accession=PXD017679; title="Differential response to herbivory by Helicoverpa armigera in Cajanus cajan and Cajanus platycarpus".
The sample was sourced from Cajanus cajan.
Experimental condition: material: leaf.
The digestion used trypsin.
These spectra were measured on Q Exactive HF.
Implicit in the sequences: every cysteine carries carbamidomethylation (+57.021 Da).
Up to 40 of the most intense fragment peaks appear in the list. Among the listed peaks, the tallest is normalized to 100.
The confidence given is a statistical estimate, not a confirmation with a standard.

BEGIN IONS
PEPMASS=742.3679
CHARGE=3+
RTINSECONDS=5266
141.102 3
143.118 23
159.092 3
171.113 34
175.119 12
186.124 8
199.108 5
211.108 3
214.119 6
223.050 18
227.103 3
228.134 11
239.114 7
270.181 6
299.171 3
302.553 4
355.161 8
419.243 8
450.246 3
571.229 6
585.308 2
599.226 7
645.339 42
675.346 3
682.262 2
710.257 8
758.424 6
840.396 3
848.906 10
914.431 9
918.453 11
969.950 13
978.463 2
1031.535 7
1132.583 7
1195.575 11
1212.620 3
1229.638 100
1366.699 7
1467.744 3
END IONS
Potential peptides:
* VAVQMNDTHPTLCIPELMR, probability 99%
Modified residues: only the fixed ones
Molecular formula: C94H157N27O29S3
Theoretical neutral mass: 2224.0803 Da
Mass error: +0.7 ppm
Explained intensity: 78%
Bonds covered: 14 of 18
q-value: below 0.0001
From protein: Alpha-1,4 glucan phosphorylase (KK1_022782, A0A151T017)
Position in protein: 386-404
Species: Cajanus cajan
Neutral mass: 2224.082 Da
Peak annotations: 175.119: y_1; 419.243: y_3; 645.339: y_5; 758.424: y_6; 918.453: y_7; 1031.535: y_8; 1132.583: y_9; 1229.638: y_10; 1366.699: y_11; 1467.744: y_12; 848.906: y_14^2; 914.431: y_15^2; 978.463: y_16^2; 171.113: b_2; 270.181: b_3; 1212.620: y_10-17; 840.396: y_14-17^2; 969.950: y_16-17^2; 143.118: a_2; 199.108: internal-PT; 227.103: internal-PE; 228.134: internal-VQ; 239.114: internal-TH; 299.171: internal-AVQ; 585.308: internal-PTLCI